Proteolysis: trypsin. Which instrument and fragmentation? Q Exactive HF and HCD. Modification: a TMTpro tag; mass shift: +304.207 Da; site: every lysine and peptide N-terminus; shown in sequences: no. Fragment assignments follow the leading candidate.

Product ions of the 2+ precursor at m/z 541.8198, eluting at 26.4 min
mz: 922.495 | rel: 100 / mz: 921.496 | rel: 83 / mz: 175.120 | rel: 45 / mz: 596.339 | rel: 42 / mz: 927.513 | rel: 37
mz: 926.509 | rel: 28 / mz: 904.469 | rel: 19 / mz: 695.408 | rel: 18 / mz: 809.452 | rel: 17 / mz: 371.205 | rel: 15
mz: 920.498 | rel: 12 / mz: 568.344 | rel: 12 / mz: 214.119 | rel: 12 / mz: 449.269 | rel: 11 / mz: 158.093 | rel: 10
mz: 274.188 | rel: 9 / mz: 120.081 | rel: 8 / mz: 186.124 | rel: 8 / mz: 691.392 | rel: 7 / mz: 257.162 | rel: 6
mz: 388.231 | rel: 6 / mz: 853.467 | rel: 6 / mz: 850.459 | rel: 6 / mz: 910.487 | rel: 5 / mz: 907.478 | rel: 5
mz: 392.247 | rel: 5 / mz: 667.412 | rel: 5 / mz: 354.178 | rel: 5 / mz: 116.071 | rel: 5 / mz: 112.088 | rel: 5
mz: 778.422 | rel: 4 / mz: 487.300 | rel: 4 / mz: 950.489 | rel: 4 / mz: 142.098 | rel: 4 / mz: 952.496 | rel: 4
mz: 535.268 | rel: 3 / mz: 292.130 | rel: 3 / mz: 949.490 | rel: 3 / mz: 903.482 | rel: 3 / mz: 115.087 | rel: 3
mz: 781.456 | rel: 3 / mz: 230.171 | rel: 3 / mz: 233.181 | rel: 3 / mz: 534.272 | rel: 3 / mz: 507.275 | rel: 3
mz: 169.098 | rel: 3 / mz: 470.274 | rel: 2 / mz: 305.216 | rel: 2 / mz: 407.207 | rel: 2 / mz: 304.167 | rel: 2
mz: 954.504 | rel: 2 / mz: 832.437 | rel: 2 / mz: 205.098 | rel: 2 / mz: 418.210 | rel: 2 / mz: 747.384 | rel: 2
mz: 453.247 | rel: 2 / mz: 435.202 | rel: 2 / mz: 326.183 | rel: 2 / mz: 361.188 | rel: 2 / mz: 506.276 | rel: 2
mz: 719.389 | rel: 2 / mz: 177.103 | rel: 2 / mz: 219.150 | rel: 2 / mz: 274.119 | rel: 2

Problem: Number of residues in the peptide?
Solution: Its length is 7 residues.

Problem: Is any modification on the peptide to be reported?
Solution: Nope.

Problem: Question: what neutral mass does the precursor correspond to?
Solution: The m/z less the proton mass (1.00728), all multiplied by 2, is 1081.625 Da.

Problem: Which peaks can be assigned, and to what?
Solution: 175.120 y1; 274.188 y2; 388.231 y3; 487.300 y4; 691.392 y6; 392.247 b1; 449.269 b2; 596.339 b3; 695.408 b4; 809.452 b5; 158.093 y1-17; 257.162 y2-17; 371.205 y3-17; 470.274 y4-17; 568.344 a3; 667.412 a4; 781.456 a5; 304.167 GFV internal; 361.188 FVN internal; 418.210 GFVN internal; 112.088 R-17 immonium; 120.081 F immonium; 305.216 whole tag

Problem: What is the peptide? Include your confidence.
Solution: SGFVNVR
ID confidence: high
Next best: n/a

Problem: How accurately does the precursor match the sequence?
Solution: Calculation gives m/z 541.8175, hence an error of +4.2 ppm.